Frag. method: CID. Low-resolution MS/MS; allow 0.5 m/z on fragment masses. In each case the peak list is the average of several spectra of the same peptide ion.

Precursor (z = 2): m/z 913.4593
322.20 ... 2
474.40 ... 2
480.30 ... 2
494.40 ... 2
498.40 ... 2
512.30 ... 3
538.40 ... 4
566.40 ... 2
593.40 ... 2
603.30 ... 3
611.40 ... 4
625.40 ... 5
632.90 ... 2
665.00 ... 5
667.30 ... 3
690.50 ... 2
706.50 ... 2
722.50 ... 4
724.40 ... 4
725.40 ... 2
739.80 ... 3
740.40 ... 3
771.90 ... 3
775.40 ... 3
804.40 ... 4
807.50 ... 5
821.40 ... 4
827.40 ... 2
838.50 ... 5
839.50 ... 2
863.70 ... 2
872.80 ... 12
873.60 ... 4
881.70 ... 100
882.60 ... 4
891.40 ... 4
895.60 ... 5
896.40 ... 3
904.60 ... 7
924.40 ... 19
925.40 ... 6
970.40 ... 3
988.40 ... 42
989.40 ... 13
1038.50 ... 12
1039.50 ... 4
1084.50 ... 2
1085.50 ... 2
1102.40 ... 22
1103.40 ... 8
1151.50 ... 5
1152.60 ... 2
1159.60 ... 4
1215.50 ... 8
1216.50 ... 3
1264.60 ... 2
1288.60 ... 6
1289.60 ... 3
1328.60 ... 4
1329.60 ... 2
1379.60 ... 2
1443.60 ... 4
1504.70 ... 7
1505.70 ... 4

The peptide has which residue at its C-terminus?
Arginine, i.e. R.

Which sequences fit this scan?
VLAVDLLNPSHESEM(ox)R (99%)

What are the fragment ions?
322.20  y_2
480.30  b_5-H2O
593.40  b_6-H2O
611.40  b_6
667.30  y_5
706.50  b_7-H2O
722.50  y_12++
724.40  b_7
725.40  b_7 M+1
771.90  y_13++
804.40  y_6
807.50  y_14++
821.40  b_8-NH3
838.50  b_8
839.50  b_8 M+1
891.40  y_7
904.60  precursor-H2O++
970.40  y_8-H2O
988.40  y_8
989.40  y_8 M+1
1084.50  y_9-H2O
1102.40  y_9
1103.40  y_9 M+1
1159.60  b_11
1215.50  y_10
1216.50  y_10 M+1
1288.60  b_12
1289.60  b_12 M+1
1328.60  y_11
1329.60  y_11 M+1
1443.60  y_12
1504.70  b_14
1505.70  b_14 M+1

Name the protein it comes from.
Small ribosomal subunit protein eS27 (rps27, O74330), residues 2 to 17.

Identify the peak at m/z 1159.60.
The m/z 1159.60 peak is b_11, meaning the first 11 residues (VLAVDLLNPSH), charge 1+.

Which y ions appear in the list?
y2, y5, y6, y7, y8, y9, y10, y11, y12, y13 and y14.